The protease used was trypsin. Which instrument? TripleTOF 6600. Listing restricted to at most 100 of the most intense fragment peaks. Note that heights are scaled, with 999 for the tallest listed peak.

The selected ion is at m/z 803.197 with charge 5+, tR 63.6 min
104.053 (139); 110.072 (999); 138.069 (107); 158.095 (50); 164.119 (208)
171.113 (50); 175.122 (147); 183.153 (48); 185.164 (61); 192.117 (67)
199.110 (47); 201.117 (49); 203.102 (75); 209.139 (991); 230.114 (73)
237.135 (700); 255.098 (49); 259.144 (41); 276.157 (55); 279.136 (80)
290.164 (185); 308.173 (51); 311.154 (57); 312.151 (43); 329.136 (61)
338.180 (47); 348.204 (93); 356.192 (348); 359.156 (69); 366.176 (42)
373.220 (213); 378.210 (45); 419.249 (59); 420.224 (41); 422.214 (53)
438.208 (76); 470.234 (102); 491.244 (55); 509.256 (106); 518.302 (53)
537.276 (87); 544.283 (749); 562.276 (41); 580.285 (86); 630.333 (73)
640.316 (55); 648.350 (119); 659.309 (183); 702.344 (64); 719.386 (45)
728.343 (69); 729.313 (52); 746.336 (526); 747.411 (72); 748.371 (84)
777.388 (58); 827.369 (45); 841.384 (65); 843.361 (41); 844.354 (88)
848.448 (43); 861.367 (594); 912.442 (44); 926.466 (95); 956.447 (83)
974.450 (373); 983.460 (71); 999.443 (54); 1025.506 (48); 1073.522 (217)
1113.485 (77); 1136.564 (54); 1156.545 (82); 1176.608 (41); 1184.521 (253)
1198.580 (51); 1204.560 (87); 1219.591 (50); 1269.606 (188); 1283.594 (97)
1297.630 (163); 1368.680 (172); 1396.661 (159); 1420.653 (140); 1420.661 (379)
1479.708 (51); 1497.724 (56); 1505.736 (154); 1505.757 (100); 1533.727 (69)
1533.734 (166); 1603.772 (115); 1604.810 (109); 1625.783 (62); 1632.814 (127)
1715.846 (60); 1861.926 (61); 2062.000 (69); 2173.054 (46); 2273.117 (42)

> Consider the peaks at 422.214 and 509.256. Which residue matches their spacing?
The two peaks differ by 87.042; this matches serine (S), residue mass 87.032.

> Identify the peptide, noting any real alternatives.
1. HVANSAPERGAESGGIVTQEAPIHVSNVMVIDSDGNPTR (confidence 0.99)

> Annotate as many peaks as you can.
110.072 [imm H], 209.139 [a2], 544.283 [y5], 237.135 [b2], 861.367 [y8], 746.336 [y7], 974.450 [y9], 356.192 [y3-NH3], 1073.522 [y10], 373.220 [y3], 290.164 [b3-H2O], 659.309 [y6], 1533.734 [b16], 1505.736 [a16], 175.122 [y1], 1420.653 [b15], 104.053 [imm M], 1632.814 [b17], 648.350 [int. PIHVSN], 1603.772 [y15], 1604.810 [a17], 509.256 [b5], 470.234 [y4-NH3], 348.204 [int. PIH], 844.354 [y8-NH3], 1204.560 [y11], 580.285 [b6], 956.447 [y9-H2O], 438.208 [int. HVSN], 230.114 [int. TQ], 359.156 [int. TQE], 728.343 [y7-H2O], 2062.000 [b21], 1861.926 [b19], 1715.846 [b18-H2O], 491.244 [b5-H2O], 1136.564 [b23++], 422.214 [b4], 729.313 [y7-NH3], 308.173 [b3], 158.095 [y1-NH3], 171.113 [int. VA], 1219.591 [b12], 199.110 [int. PT], 843.361 [y8-H2O], 259.144 [y2-NH3], 562.276 [b6-H2O]